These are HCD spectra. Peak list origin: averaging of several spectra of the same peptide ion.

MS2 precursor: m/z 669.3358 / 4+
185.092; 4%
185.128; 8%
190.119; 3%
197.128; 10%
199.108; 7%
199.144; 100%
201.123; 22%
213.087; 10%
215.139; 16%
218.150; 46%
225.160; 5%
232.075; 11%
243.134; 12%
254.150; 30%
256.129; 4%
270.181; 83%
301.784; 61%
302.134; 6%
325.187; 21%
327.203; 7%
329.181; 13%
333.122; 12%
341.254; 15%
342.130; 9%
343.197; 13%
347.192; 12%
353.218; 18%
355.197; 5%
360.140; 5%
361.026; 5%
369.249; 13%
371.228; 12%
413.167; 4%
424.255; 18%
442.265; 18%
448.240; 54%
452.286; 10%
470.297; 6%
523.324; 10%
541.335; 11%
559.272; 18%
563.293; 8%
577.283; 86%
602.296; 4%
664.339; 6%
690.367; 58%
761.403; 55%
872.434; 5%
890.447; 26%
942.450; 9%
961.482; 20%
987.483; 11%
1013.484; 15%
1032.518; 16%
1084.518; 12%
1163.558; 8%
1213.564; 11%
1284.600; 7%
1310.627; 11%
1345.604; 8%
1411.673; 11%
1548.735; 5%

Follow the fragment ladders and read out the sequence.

Precursor (4+) at m/z 669.3358: neutral mass 2673.314 Da.

Stepping through the y ions from the C-terminus, beginning from water plus a proton (19.018):
y2 218.150: +199.132 = perhaps A + K (order unknown)
y3 347.192: +129.042 = E
y4 448.240: +101.048 = T
y5 577.283: +129.043 = E
y6 690.367: +113.084 = L/I
y7 761.403: +71.036 = A
y8 890.447: +129.044 = E
y9 961.482: +71.035 = A
y10 1032.518: +71.036 = A
y11 1163.558: +131.040 = M
y12 1310.627: +147.069 = F
y13 1411.673: +101.046 = T
y14 1548.735: +137.062 = H
Final y -> MH+: 1125.59 = a gap, left open

Here is the b series, read from the N-terminus and starting from a proton (1.007):
b2 199.144: +198.137 = perhaps V + V
b3 270.181: +71.037 = A
b4 369.249: +99.068 = V
b5 470.297: +101.048 = T
b6 541.335: +71.038 = A

The complement of y 1548.735 lies 585.26 from b 541.335: a gap, left open

These singly charged ions give only part of the sequence: {198.137}AVTA{585.26}HTFMAAEALETE{199.132}. L stands for leucine or isoleucine, which have the same mass.

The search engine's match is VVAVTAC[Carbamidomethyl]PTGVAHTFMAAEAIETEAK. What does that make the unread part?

- VV: calculated 198.137, observed 198.137
- C[Carbamidomethyl]PTGVA: calculated 585.258, observed 585.26
- AK: calculated 199.132, observed 199.132
Its calculated mass is 2673.314 Da, and the precursor gives 2673.314.

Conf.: 99%
Ion assignments: {"218.150": "y2+ +AK", "347.192": "y3+ +E", "448.240": "y4+ +T", "577.283": "y5+ +E", "690.367": "y6+ +I", "761.403": "y7+ +A", "890.447": "y8+ +E", "961.482": "y9+ +A", "1032.518": "y10+ +A", "1163.558": "y11+ +M", "1310.627": "y12+ +F", "1411.673": "y13+ +T", "1548.735": "y14+ +H", "987.483": "y19++", "199.144": "b2+ +VV", "270.181": "b3+ +A", "369.249": "b4+ +V", "470.297": "b5+ +T", "541.335": "b6+ +A", "201.123": "y2-NH3+", "329.181": "y3-H2O+", "559.272": "y5-H2O+", "872.434": "y8-H2O+", "452.286": "b5-H2O+", "523.324": "b6-H2O+", "341.254": "a4+", "185.128": "internal AI", "199.108": "internal PT", "215.139": "internal IE-CO", "232.075": "internal AC[Carbamidomethyl]", "243.134": "internal IE", "256.129": "internal PTG", "302.134": "internal TEA", "333.122": "internal TAC[Carbamidomethyl]", "342.130": "internal ETE-H2O", "343.197": "internal AVTA", "355.197": "internal PTGV", "360.140": "internal ETE", "371.228": "internal VAVT", "563.293": "internal PTGVAH"}